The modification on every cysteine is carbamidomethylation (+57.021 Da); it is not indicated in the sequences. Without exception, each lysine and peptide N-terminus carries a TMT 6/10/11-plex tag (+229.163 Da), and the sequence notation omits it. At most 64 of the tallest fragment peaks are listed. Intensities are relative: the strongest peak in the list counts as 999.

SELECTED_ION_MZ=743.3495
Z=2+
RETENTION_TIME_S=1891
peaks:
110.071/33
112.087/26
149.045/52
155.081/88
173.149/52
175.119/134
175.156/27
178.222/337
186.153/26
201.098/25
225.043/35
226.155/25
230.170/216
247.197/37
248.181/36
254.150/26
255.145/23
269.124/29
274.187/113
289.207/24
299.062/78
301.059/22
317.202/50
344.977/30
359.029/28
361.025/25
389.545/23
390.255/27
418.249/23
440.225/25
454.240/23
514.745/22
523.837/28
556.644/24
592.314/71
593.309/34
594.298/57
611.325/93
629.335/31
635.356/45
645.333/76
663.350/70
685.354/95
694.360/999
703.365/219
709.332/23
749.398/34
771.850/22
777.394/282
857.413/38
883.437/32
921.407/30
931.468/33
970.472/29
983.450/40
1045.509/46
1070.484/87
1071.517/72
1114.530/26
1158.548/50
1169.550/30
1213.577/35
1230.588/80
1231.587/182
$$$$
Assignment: STSSANPGNS[Phospho]VR
Assignment confidence: 99%
Modified residues: phosphorylation on S10
Molecular formula: C53[13C]4H98N18[15N]O25P
Mass error: +1.4 ppm
Bonds covered: 9 of 11
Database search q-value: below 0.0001
Precursor neutral mass: 1484.684 Da
Order not shown by the fragments: P7-G8
Interpreted peaks: {"112.087": "imm R-17", "155.081": "internal PG", "175.119": "y1", "230.170": "intact tag", "269.124": "internal NPG", "274.187": "y2", "289.207": "a1", "317.202": "b1", "390.255": "a2", "418.249": "b2", "592.314": "b4", "611.325": "y6-98", "635.356": "a5", "663.350": "b5", "694.360": "precursor-98(2+)", "749.398": "a6", "777.394": "b6", "857.413": "b7-17", "883.437": "y9-98", "931.468": "b8", "970.472": "y10-98", "1045.509": "b9", "1071.517": "y11-98", "1114.530": "b10-98"}

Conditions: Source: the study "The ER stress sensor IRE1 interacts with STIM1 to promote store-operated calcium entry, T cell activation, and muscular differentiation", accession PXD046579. Sample source (organism): Mus musculus. Sample conditions: strain: mouse embryonic fibroblasts; material: cells; medium: 25 mM glucose medium; extract: Fe-NTA phosphopeptide enrichment; mixed genotypes: IRE1 knockout and IRE1 knockout with IRE1-HA re-expression. The protein sample was treated with trypsin for digestion. Acquired on Orbitrap Fusion Lumos with HCD.